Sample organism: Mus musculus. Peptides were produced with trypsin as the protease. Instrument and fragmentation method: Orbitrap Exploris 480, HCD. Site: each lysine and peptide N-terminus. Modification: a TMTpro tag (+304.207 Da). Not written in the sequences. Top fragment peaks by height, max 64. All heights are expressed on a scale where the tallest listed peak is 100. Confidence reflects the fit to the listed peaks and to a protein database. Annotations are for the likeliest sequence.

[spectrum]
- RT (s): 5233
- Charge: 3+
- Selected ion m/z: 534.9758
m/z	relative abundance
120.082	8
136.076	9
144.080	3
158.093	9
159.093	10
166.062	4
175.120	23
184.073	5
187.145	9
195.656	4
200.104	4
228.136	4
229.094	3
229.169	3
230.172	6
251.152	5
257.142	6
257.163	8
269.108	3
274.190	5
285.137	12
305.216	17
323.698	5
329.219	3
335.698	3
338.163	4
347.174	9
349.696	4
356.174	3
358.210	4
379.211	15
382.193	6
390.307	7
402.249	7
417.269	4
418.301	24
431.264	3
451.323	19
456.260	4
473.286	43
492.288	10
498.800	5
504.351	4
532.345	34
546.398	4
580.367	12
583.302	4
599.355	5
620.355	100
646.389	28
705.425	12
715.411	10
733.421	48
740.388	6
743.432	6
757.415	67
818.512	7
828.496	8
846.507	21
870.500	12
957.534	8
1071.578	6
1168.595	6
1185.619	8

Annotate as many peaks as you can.
y1 +R 175.120, y2 +V 274.190, y3 +Q 402.249, y4 +A 473.286, y5 +F 620.355, y6 +H 757.415, y6 2+ 379.211, y7 +L 870.500, y8 +S 957.534, y9 +N 1071.578, y10 +N 1185.619, b1 +L 418.301, b2 +N 532.345, b3 +N 646.389, b4 +S 733.421, b5 +L 846.507, b6 2+ +H 492.288, y1-NH3 158.093, y2-NH3 257.163, y4-NH3 456.260, y6-NH3 740.388, y10-NH3 1168.595, b4-H2O 715.411, b5-H2O 828.496, a1 390.307, a2 504.351, a4 705.425, a5 818.512, internal AQ 200.104, internal QV 228.136, internal NN 229.094, internal LH 251.152, internal HF-CO 257.142, internal HF 285.137, internal FAQ 347.174, internal HFA 356.174, immonium F 120.082, intact tag 305.216

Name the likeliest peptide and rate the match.
1) LNNSLHFAQVR | 0.99

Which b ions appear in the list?
b1, b2, b3, b4, b5 and b6.

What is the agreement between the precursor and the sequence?
Calculated m/z: 534.9727; error: +5.8 ppm.